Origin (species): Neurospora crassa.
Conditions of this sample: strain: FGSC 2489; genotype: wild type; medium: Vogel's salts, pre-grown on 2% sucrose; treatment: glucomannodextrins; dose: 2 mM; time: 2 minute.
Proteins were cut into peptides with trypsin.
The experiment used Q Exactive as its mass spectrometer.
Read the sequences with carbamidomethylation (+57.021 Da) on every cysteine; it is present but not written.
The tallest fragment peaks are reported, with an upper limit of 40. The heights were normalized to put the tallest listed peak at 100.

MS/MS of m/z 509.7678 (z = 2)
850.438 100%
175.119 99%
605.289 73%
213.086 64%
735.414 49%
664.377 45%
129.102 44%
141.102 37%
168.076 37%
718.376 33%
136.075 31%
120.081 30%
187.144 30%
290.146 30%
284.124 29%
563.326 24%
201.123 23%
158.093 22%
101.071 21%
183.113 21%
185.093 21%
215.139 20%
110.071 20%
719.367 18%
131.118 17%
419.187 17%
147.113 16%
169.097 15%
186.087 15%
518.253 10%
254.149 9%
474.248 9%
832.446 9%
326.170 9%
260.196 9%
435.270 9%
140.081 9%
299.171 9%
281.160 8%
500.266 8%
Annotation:
- y1+, 175.119
- y3+, 435.270
- y4+, 563.326
- y5+, 664.377
- y6+, 735.414
- y7+, 850.438
- y8++, 474.248
- b2+, 169.097
- b3+, 284.124
- y1-NH3+, 158.093
- a2+, 141.102
- int(PD-CO), 185.093
- int(PD), 213.086
- imm Q, 101.071
- imm F, 120.081
Candidates, best first:
1. APDATQFIR, probability 99%
PTMs: none; Formula: C45H71N13O14; Theoretical neutral mass: 1017.5243 Da; Precursor mass error: -3.2 ppm; Bond coverage: 7 of 8; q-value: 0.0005; Source protein: Multifunctional tryptophan biosynthesis protein (trp-1, P00908); Position in protein: 504-512; Measured neutral mass: 1017.521 Da; Order not fixed by the main ion series: F7-I8